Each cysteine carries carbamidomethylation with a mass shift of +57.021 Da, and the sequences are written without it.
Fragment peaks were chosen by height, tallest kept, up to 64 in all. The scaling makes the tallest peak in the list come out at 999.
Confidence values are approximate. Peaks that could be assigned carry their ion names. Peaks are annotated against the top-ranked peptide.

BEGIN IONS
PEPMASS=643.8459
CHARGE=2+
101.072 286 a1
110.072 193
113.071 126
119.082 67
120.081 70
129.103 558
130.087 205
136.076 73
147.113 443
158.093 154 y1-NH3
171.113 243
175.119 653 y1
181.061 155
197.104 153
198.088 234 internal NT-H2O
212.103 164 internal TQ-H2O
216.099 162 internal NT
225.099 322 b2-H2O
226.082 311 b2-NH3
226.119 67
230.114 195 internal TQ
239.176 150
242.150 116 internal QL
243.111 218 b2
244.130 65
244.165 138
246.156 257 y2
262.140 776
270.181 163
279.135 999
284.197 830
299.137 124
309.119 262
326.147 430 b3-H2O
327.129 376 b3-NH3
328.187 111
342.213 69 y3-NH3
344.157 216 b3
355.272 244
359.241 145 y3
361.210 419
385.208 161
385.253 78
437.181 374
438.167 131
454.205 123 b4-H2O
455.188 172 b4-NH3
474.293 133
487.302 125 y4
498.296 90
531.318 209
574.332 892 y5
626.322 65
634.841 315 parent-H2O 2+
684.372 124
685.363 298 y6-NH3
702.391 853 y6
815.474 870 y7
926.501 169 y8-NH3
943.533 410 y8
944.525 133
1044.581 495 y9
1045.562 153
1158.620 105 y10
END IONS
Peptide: QNTQLQSQLAR (prob. 99%)
Modified residues: none | Calculated mass: 1285.6739 Da | Error: +2.6 ppm | Share of listed intensity explained: 52% | Bonds covered: 10 of 10 | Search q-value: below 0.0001 | Protein match: M protein repeat protein (NCU01327, Q1K7U4)

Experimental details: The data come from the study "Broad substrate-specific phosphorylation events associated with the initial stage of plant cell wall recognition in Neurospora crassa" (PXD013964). The sample originates from Neurospora crassa. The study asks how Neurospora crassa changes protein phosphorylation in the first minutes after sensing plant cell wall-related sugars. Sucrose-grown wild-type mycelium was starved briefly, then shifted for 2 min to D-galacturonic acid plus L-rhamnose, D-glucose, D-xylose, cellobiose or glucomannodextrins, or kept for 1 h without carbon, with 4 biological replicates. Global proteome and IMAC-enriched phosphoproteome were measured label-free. The sample: strain: FGSC 2489; genotype: wild type; medium: Vogel's salts, pre-grown on 2% sucrose; treatment: cellobiose; dose: 0.5%; time: 2 minute. Enzyme used for proteolysis: trypsin. Instrument | Q Exactive.